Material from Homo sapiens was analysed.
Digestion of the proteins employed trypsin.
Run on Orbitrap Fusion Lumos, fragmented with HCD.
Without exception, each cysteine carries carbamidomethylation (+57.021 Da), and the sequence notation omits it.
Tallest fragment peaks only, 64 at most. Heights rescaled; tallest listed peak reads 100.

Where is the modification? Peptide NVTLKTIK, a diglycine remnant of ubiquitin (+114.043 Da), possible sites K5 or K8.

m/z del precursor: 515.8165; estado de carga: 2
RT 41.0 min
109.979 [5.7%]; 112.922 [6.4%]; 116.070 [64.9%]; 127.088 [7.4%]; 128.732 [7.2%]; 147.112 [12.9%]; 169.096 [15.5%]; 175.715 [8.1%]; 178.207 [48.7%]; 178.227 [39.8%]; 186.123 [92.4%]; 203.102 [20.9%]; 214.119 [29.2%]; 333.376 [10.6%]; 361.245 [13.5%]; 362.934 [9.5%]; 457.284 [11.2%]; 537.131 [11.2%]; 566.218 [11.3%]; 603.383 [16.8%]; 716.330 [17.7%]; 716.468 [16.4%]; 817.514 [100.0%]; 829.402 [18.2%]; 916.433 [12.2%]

The assignment to K5 agrees with y1 at 147.112 and y3 at 361.245, while the assignment to K8 does not. K5 is the modified position, so the peptide reads NVTLK[+114.0429]TIK.

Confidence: confident, 99%
Peak annotations: y1 (147.112), a2 (186.123), b2 (214.119), y3 (361.245), y4 (603.383), y5 (716.468), y6 (817.514)